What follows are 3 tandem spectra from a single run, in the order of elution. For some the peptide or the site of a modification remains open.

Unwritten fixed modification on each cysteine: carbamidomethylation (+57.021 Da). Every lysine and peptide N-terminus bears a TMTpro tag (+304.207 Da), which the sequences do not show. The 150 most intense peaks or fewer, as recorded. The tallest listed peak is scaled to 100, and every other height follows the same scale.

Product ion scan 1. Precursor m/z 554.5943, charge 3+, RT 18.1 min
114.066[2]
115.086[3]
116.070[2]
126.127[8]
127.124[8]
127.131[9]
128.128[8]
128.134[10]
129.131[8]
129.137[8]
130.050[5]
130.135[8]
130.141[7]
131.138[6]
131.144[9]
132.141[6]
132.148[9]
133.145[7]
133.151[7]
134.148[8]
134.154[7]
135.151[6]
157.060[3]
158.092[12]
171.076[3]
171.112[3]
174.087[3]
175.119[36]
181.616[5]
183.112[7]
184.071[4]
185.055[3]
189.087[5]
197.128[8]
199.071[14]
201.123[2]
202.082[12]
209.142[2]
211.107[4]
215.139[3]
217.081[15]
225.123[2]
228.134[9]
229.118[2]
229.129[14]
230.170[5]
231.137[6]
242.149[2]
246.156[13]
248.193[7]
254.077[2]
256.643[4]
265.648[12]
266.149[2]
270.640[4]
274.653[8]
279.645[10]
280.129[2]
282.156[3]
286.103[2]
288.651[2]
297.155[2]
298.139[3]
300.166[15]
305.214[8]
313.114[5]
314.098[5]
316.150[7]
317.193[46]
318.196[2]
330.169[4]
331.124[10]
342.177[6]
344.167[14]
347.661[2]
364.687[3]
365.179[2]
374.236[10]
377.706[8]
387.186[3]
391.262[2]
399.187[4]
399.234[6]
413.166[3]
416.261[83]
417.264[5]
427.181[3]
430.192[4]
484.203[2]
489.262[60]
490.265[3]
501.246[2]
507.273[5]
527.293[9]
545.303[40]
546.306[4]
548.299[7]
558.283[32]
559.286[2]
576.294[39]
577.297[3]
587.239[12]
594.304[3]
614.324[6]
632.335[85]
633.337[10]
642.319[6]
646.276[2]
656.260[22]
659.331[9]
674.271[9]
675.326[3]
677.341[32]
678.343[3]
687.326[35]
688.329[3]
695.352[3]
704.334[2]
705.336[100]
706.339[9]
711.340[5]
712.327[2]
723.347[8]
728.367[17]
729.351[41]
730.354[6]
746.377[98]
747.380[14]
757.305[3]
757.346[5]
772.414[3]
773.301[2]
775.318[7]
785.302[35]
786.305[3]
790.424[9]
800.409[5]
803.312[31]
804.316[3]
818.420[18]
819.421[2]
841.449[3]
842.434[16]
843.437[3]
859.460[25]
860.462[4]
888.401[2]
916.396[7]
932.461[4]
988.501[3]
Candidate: S(+79.97)DSELNSEVAAR 99%
Chemical formula: C58[13C]7H110N17[15N]2O29P
Theoretical neutral mass: 1660.7630 Da
Cleavages seen: 10 of 11
Ions assigned: 705.336: b4-H3PO4, 746.377: y7, 632.335: y6, 416.261: y4, 489.262: b2-H3PO4, 317.193: y3, 729.351: y7-NH3, 545.303: y5, 576.294: b3-H3PO4, 175.119: y1, 785.302: b4-H2O, 803.312: b4, 859.460: y8, 656.260: b3-H2O, 818.420: b5-H3PO4, 728.367: y7-H2O, 842.434: y8-NH3, 217.081: internal-SE, 300.166: y3-NH3, 199.071: internal-SE-H2O, 229.129: y2-NH3, 747.380: y7+i, 246.156: y2, 587.239: b2, 202.082: internal-NS, 158.092: y1-NH3, 633.337: y6+i, 128.134: tag reporter, 331.124: internal-NSE, 674.271: b3, 127.131: tag reporter, 132.148: tag reporter, 131.144: tag reporter, 228.134: internal-LN, 706.339: b4-H3PO4+i, 527.293: y5-H2O, 126.127: tag reporter, 129.131: tag reporter, 130.135: tag reporter, 127.124: tag reporter, 305.214: cleaved tag, 128.128: tag reporter, 134.148: tag reporter, 129.137: tag reporter, 133.145: tag reporter, 133.151: tag reporter, 775.318: a4, 316.150: internal-SEV, 916.396: b5, 134.154: tag reporter, 130.141: tag reporter, 730.354: y7-NH3+i, 132.141: tag reporter, 614.324: y6-H2O, 399.234: y4-NH3, 131.138: tag reporter, 135.151: tag reporter, 189.087: internal-SE-CO, 313.114: internal-NSE-H2O, 417.264: y4+i, 430.192: internal-NSEV, 211.107: internal-EV-H2O, 932.461: b6-H3PO4, 184.071: internal-NS-H2O, 860.462: y8+i, 546.306: y5+i, 841.449: y8-H2O, 490.265: b2-H3PO4+i, 387.186: internal-SEVA, 298.139: internal-SEV-H2O, 843.437: y8-NH3+i, 804.316: b4+i, 786.305: b4-H2O+i, 577.297: b3-H3PO4+i, 988.501: y9, 171.112: internal-VA, 364.687: y7-H2O(2+), 174.087: internal-NS-CO, 888.401: a5, 646.276: a3, 819.421: b5-H3PO4+i, 201.123: internal-EV-CO, 318.196: y3+i, 365.179: y7-NH3(2+), 242.149: internal-VAA, 229.118: internal-EV

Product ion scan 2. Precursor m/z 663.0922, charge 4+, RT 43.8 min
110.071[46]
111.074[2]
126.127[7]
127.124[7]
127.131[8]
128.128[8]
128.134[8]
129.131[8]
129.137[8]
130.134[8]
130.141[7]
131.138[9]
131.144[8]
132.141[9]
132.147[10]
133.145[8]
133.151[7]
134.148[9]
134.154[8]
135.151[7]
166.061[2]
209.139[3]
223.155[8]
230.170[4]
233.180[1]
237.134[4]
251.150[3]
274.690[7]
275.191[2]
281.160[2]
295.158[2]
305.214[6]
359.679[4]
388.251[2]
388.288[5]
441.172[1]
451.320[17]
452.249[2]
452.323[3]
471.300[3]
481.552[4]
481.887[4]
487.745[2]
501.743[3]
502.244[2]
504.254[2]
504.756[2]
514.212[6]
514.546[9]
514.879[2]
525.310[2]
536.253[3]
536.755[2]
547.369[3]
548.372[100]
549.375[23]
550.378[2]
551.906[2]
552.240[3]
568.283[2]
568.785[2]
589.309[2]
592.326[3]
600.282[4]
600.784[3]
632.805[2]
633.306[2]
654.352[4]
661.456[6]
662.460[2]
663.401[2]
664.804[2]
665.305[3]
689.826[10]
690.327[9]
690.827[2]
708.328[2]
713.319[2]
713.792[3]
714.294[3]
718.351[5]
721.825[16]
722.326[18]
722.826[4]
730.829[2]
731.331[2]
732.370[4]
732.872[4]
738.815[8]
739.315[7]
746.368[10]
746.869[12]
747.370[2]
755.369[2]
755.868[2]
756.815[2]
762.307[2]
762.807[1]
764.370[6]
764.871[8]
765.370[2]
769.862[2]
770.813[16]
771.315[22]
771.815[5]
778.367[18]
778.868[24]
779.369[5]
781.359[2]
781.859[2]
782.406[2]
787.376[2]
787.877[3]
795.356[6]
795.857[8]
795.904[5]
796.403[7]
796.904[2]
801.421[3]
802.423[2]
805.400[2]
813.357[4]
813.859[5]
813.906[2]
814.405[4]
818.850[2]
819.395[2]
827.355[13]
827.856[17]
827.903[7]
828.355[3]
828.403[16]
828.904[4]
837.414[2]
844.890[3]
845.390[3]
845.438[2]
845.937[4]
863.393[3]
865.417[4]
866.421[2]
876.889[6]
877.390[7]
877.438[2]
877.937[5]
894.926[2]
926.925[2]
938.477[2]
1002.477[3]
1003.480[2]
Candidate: M(+15.99)HEFHS(+79.97)QENLVVHIPK 99%
Chemical formula: C103[13C]14H184N27[15N]4O34PS
Theoretical neutral mass: 2648.3431 Da
Cleavages seen: 12 of 15
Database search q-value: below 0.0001
Ions assigned: 548.372: y2, 110.071: imm(H), 778.868: b10-H3PO4(2+)+i, 549.375: y2+i, 771.315: b9(2+)+i, 722.326: b9-H3PO4(2+)+i, 778.367: b10-H3PO4(2+), 451.320: y1, 827.856: b10(2+)+i, 770.813: b9(2+), 721.825: b9-H3PO4(2+), 827.355: b10(2+), 132.147: tag reporter, 132.141: tag reporter, 131.138: tag reporter, 134.148: tag reporter, 514.546: b9(3+)+i, 129.131: tag reporter, 223.155: internal-HI-CO, 131.144: tag reporter, 134.154: tag reporter, 130.134: tag reporter, 128.134: tag reporter, 128.128: tag reporter, 133.145: tag reporter, 127.131: tag reporter, 129.137: tag reporter, 130.141: tag reporter, 133.151: tag reporter, 135.151: tag reporter, 877.390: b11(2+)+i, 127.124: tag reporter, 274.690: y2(2+), 827.903: b11-H3PO4(2+), 126.127: tag reporter, 661.456: y3, 876.889: b11(2+), 305.214: cleaved tag, 514.212: b9(3+), 771.815: b9(2+)+2i, 718.351: b3, 779.369: b10-H3PO4(2+)+2i, 722.826: b9-H3PO4(2+)+2i, 600.282: b7-H3PO4(2+), 237.134: internal-VH, 359.679: b3(2+), 654.352: b3-CH4SO, 865.417: b4, 801.421: b4-CH4SO, 251.150: internal-HI, 714.294: b8(2+)+i, 536.253: b6-H3PO4(2+), 665.305: b8-H3PO4(2+)+i, 713.792: b8(2+), 552.240: b10(3+)+i, 452.323: y1+i, 600.784: b7-H3PO4(2+)+i, 501.743: b5(2+), 1002.477: b5, 209.139: internal-VH-CO, 828.355: b10(2+)+2i, 551.906: b10(3+), 536.755: b6-H3PO4(2+)+i, 111.074: imm(H)+i, 452.249: b1, 589.309: b2, 295.158: b2(2+), 802.423: b4-CH4SO+i, 762.307: b9-NH3(2+), 664.804: b8-H3PO4(2+), 525.310: b2-CH4SO, 514.879: b9(3+)+2i, 662.460: y3+i, 818.850: b10-NH3(2+), 502.244: b5(2+)+i, 550.378: y2+2i, 938.477: b5-CH4SO, 275.191: y2(2+)+i, 877.438: b12-H3PO4(2+), 866.421: b4+i, 1003.480: b5+i, 762.807: b9-NH3(2+)+i

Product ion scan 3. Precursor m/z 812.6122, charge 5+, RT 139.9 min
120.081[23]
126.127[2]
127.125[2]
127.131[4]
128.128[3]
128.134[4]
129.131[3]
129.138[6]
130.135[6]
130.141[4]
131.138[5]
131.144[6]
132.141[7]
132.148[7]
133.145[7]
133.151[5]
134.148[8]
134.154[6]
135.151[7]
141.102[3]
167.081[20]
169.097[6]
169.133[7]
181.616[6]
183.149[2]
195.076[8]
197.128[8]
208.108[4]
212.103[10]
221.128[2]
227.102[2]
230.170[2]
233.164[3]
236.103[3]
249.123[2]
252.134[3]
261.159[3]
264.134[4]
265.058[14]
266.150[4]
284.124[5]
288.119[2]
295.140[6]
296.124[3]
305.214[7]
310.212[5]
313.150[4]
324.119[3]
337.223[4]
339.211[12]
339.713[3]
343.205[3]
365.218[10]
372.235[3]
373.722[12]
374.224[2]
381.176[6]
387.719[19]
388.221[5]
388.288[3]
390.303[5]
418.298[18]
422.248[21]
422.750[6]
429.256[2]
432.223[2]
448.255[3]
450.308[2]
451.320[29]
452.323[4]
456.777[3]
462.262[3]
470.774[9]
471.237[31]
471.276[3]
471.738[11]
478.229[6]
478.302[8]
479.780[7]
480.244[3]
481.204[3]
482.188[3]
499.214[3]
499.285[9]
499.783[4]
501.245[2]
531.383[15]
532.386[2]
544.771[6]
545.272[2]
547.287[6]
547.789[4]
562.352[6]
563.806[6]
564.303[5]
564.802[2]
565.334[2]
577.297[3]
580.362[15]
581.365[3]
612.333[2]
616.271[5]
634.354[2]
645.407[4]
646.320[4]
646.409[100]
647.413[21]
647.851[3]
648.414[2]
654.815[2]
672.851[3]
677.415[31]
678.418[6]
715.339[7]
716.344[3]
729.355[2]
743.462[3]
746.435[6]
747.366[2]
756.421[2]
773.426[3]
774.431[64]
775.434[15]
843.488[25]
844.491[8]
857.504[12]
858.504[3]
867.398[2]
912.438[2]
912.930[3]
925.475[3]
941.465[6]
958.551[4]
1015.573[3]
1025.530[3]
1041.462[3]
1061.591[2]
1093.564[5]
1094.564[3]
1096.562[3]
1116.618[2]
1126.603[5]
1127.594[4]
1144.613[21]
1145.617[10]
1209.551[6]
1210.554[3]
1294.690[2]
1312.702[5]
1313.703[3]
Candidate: ILDPNTGEPAPVLSS(+79.97)PPPADVSTFLAFPS(+79.97)PEK 60%; alternatively ILDPNTGEPAPVLSSPPPADVS(+79.97)TFLAFPS(+79.97)PEK 15%; alternatively ILDPNTGEPAPVLS(+79.97)SPPPADVSTFLAFPS(+79.97)PEK 15%; alternatively ILDPNTGEPAPVLSSPPPADVST(+79.97)FLAFPS(+79.97)PEK 10%
Ions assigned for the leading candidate: 646.409: b3, 677.415: y3, 471.237: y5(2+), 451.320: y1, 843.488: y5-H3PO4, 120.081: imm(F), 1144.613: b8, 647.413: b3+i, 422.248: y5-H3PO4(2+), 418.298: b1, 580.362: y2, 531.383: b2, 265.058: internal-S(+79.97)P, 339.211: y3(2+), 857.504: b5, 373.722: y4-H3PO4(2+), 471.738: y5(2+)+i, 365.218: internal-PAPV, 212.103: internal-PN, 1145.617: b8+i, 478.302: internal-PAPVL, 134.148: tag reporter, 197.128: internal-PV, 844.491: y5-H3PO4+i, 169.133: internal-PV-CO, 132.141: tag reporter, 133.145: tag reporter, 305.214: cleaved tag, 132.148: tag reporter, 135.151: tag reporter, 746.435: y4-H3PO4, 678.418: y3+i, 169.097: internal-PA, 478.229: internal-PPPAD, 131.144: tag reporter, 134.154: tag reporter, 544.771: y6(2+), 941.465: y5, 381.176: internal-PPAD, 422.750: y5-H3PO4(2+)+i, 562.352: y2-H2O, 130.135: tag reporter, 129.138: tag reporter, 295.140: internal-PNT-H2O, 310.212: internal-PVL, 1312.702: b10, 131.138: tag reporter, 133.151: tag reporter, 390.303: a1, 284.124: internal-GEP, 1126.603: b8-H2O, 130.141: tag reporter, 266.150: internal-PAP, 128.134: tag reporter, 452.323: y1+i, 313.150: internal-PNT, 958.551: b6, 127.131: tag reporter, 743.462: b4, 499.214: internal-PNTGE, 128.128: tag reporter, 129.131: tag reporter, 858.504: b5+i, 1313.703: b10+i, 581.365: y2+i, 1015.573: b7, 141.102: internal-PA-CO, 339.713: y3(2+)+i, 577.297: internal-PPPADV, 261.159: internal-FL, 233.164: internal-FL-CO, 480.244: internal-PPADV, 227.102: internal-EP, 249.123: internal-TF, 1061.591: y7-H3PO4, 1294.690: b10-H2O, 126.127: tag reporter, 127.125: tag reporter, 374.224: y4-H3PO4(2+)+i, 648.414: b3+2i, 221.128: internal-TF-CO, 1116.618: a8, 532.386: b2+i, 565.334: internal-PAPVLS, 545.272: y6(2+)+i, 288.119: internal-TGE

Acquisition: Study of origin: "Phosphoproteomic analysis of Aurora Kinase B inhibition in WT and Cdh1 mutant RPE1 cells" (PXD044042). Species of origin: Homo sapiens. Urea lysis, reduction/alkylation, LysC/trypsin digestion, TMT16 labelling, pooling, Fe-NTA phosphopeptide enrichment, StageTip desalting; hrMS2 on Orbitrap Eclipse (flow-through fractionated by basic reverse phase for RTS-SPS-MS3). Recorded for this sample: strain: RPE1; material: cells; tmt mix: wild type and Cdh1 mutant, barasertib and untreated. Digest: trypsin. Setup: Orbitrap Eclipse, HCD.